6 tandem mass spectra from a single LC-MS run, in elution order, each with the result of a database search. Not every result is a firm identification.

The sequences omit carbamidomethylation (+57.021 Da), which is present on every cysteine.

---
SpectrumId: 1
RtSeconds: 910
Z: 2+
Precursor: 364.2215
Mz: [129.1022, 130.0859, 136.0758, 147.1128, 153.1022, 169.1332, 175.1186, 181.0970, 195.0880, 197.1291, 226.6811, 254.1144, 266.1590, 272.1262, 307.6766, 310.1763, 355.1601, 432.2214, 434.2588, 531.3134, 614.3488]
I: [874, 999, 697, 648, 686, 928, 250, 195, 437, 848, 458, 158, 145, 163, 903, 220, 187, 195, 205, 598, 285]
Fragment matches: no assignments
First choice: no peptide assigned

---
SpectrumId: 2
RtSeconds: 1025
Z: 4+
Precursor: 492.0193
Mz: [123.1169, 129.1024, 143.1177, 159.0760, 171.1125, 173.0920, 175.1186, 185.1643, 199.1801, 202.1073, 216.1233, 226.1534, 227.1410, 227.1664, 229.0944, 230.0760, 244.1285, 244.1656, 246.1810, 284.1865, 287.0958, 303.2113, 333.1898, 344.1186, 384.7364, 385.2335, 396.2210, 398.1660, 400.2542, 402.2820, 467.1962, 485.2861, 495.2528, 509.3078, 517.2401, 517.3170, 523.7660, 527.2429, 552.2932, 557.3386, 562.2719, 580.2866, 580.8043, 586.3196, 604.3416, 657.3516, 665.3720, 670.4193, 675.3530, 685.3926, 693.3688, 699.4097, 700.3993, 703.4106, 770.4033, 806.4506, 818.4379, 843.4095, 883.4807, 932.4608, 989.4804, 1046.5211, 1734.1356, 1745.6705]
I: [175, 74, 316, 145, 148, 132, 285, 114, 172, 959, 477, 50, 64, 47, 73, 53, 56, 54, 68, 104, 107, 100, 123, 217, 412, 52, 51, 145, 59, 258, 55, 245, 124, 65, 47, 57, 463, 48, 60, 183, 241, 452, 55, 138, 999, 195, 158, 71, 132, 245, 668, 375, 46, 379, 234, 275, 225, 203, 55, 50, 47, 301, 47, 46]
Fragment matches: no assignments
First choice: unknown

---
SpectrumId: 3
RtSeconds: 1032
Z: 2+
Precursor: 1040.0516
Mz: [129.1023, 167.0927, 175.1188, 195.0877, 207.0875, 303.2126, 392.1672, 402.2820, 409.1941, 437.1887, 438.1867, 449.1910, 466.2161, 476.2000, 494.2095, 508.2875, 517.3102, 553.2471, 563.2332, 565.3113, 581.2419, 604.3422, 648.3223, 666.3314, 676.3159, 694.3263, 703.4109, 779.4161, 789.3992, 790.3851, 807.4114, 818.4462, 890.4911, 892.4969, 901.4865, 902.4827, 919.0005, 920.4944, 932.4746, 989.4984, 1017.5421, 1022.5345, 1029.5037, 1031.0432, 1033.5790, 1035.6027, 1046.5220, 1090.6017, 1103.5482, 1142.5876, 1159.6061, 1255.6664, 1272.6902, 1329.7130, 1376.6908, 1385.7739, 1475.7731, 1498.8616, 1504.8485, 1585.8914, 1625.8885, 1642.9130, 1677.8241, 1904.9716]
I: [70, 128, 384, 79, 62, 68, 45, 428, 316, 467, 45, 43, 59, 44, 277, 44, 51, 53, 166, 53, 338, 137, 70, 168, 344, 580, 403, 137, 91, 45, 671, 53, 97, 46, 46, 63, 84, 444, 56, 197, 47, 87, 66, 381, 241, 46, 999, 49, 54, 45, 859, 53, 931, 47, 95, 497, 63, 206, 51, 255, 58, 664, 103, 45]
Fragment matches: no assignments
First choice: unassigned

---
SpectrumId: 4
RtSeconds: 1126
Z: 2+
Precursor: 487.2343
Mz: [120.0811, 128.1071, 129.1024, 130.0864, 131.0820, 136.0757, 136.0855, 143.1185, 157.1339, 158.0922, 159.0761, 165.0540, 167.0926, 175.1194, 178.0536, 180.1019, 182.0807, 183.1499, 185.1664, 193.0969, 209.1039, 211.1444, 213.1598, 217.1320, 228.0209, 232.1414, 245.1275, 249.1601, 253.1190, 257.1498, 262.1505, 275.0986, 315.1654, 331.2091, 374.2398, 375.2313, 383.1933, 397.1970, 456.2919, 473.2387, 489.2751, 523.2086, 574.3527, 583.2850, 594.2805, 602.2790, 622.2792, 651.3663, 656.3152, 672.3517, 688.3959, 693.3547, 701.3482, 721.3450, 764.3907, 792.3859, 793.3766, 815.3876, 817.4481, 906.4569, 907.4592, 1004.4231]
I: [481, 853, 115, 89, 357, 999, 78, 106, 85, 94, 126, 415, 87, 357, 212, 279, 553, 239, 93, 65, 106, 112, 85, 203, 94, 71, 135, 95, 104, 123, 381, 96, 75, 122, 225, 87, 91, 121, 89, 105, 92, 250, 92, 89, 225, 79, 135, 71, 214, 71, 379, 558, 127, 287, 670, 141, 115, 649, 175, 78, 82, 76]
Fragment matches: no assignments
First choice: unknown

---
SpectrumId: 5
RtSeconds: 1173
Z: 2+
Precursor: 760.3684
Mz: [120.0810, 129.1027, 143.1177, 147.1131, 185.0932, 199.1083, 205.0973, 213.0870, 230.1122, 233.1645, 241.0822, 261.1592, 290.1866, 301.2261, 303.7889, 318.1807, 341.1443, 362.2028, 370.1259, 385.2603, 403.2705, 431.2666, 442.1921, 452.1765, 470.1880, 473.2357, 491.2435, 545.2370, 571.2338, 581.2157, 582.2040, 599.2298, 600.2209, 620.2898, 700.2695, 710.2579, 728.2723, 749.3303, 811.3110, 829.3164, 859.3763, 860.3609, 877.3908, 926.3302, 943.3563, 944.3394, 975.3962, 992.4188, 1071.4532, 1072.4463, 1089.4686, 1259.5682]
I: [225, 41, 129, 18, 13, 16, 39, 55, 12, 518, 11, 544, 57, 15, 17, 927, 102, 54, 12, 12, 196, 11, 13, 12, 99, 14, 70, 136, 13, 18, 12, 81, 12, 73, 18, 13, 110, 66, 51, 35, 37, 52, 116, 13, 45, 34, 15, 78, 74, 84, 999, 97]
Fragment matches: no assignments
First choice: not identified

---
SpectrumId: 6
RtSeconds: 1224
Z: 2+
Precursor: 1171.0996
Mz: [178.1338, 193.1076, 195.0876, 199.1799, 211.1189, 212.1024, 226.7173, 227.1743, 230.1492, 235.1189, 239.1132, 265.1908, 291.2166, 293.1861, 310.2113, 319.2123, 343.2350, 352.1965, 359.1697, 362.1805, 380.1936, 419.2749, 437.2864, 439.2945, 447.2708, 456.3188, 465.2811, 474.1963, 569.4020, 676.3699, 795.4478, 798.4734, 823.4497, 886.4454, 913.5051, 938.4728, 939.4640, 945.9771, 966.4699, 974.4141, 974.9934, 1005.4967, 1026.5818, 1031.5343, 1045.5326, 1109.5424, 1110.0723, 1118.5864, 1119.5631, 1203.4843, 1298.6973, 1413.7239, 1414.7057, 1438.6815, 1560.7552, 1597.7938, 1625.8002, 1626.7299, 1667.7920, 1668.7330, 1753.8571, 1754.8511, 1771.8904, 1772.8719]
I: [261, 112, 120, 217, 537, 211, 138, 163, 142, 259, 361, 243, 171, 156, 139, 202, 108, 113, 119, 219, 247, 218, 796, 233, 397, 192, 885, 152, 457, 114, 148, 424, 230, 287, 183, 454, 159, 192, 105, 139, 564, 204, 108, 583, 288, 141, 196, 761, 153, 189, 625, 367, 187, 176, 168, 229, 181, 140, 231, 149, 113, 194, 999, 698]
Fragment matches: no assignments
First choice: unknown

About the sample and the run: The material is from Escherichia coli. Strep-Tactin XT affinity-purified microcompartments separated by SDS-PAGE; ~5 mm gel bands reduced, alkylated, trypsin digested; nano C18 LC with NanoMate electrospray, Bruker solariX XR FT-ICR, HCD MS/MS, Sequest HT search. Recorded for this sample: strain: JW0336 (Keio collection, lacI deletion); material: affinity-purified Pdu microcompartments; treatment: L-arabinose induction; dose: 0.4% L-arabinose; time: 1 h induction; medium: M9 minimal medium with 0.2% glucose; extract: SDS-PAGE gel band tryptic digest; method: nanoLC C18, solariX XR FT-ICR, HCD MS/MS. Enzymatic digestion was performed using trypsin. For these spectra the fragmentation method was HCD.